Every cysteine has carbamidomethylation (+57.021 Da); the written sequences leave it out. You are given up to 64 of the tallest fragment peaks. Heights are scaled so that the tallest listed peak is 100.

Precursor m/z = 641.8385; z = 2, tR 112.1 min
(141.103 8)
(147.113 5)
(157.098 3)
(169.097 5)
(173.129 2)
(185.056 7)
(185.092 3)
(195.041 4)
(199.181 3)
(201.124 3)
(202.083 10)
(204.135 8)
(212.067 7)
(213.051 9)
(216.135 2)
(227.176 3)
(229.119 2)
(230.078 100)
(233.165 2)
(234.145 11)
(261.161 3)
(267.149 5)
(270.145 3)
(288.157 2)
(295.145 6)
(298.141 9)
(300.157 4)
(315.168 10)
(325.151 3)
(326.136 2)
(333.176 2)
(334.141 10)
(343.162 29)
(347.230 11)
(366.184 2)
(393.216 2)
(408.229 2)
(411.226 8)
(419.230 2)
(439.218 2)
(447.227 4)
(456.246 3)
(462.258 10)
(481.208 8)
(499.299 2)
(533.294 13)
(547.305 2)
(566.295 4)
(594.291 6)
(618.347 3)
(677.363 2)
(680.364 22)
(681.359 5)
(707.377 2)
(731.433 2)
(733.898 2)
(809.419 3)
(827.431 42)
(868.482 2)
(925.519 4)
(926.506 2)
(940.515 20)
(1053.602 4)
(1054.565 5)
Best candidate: DNLLFFADLSK (99%)
PTMs: none
Molecular formula: C60H91N13O18
Precursor mass error: +1.5 ppm
Intensity explained: 78%
Backbone bonds with an ion: 9 of 10
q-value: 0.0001
Stretches of unproven order: D1-N2
Peaks accounted for:
(141.103 8) "unknown"
(147.113 5) "y(1)"
(157.098 3) "unknown"
(169.097 5) "unknown"
(173.129 2) "internal-LS-CO"
(185.056 7) "unknown"
(185.092 3) "unknown"
(195.041 4) "unknown"
(199.181 3) "internal-LL-CO"
(201.124 3) "internal-LS"
(202.083 10) "a(2)"
(204.135 8) "unknown"
(212.067 7) "b(2)-H2O"
(213.051 9) "b(2)-NH3"
(216.135 2) "y(2)-H2O"
(227.176 3) "internal-LL"
(229.119 2) "internal-DL"
(230.078 100) "b(2)"
(233.165 2) "internal-LF-CO"
(234.145 11) "y(2)"
(261.161 3) "internal-LF"
(267.149 5) "y(5)++"
(270.145 3) "unknown"
(288.157 2) "unknown"
(295.145 6) "internal-FF"
(298.141 9) "unknown"
(300.157 4) "internal-ADL"
(315.168 10) "a(3)"
(325.151 3) "b(3)-H2O"
(326.136 2) "b(3)-NH3"
(333.176 2) "unknown"
(334.141 10) "internal-FAD"
(343.162 29) "b(3)"
(347.230 11) "y(3)"
(366.184 2) "internal-FFA"
(393.216 2) "unknown"
(408.229 2) "internal-LFF"
(411.226 8) "unknown"
(419.230 2) "unknown"
(439.218 2) "b(4)-NH3"
(447.227 4) "internal-FADL"
(456.246 3) "b(4)"
(462.258 10) "y(4)"
(481.208 8) "internal-FFAD"
(499.299 2) "unknown"
(533.294 13) "y(5)"
(547.305 2) "unknown"
(566.295 4) "unknown"
(594.291 6) "unknown"
(618.347 3) "unknown"
(677.363 2) "unknown"
(680.364 22) "y(6)"
(681.359 5) "unknown"
(707.377 2) "unknown"
(731.433 2) "unknown"
(733.898 2) "unknown"
(809.419 3) "y(7)-H2O"
(827.431 42) "y(7)"
(868.482 2) "unknown"
(925.519 4) "unknown"
(926.506 2) "unknown"
(940.515 20) "y(8)"
(1053.602 4) "y(9)"
(1054.565 5) "unknown"
Another precursor seems to contribute: APSSLLDALEGHLATLEGK/3 at m/z 641.35, with b(2) 169.097, y(2) 204.135, y(3) 333.176, y(6) 618.347, y(7) 731.433, b(9) 868.482

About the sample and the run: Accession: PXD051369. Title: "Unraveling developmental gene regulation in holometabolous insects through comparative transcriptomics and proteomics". Species: Bombyx mori. Sample conditions: material: whole animal; time: pupa, day 3 post-pupation; stage: pupa. Proteins were cut into peptides with trypsin. For these measurements the instrument was Orbitrap Exploris 480 and fragmentation was done by HCD.